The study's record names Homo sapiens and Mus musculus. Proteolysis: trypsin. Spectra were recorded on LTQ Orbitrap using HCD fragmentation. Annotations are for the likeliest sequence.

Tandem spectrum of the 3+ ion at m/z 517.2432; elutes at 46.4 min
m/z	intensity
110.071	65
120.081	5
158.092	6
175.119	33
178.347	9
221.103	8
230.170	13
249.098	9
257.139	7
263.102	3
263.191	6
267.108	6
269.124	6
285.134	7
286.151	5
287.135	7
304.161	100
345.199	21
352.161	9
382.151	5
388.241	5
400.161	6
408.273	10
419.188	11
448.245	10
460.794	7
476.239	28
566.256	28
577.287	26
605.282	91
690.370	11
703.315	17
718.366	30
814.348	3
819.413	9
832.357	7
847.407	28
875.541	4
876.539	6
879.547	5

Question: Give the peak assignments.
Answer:
175.119 → y1 +R
304.161 → y2 +E
419.188 → y3 +D
566.256 → y4 +F
703.315 → y5 +H
352.161 → y5^2
832.357 → y6 +E
345.199 → b1 +[+229.1629]-D
476.239 → b2 +M
605.282 → b3 +E
718.366 → b4 +L
847.407 → b5 +E
158.092 → y1-NH3
286.151 → y2-H2O
287.135 → y2-NH3
814.348 → y6-H2O
448.245 → a2
577.287 → a3
690.370 → a4
819.413 → a5
249.098 → int. EH-H2O
257.139 → int. HF-CO
263.102 → int. FD
267.108 → int. EH
285.134 → int. HF
400.161 → int. HFD
110.071 → immonium H
120.081 → immonium F
230.170 → cleaved tag

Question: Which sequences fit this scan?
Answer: [+229.1629]-DMELEHFDER - 99%

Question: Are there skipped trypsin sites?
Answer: None were missed.

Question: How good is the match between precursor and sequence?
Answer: Computed m/z 517.2433, giving -0.2 ppm error.

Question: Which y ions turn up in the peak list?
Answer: y1, y2, y3, y4, y5 and y6.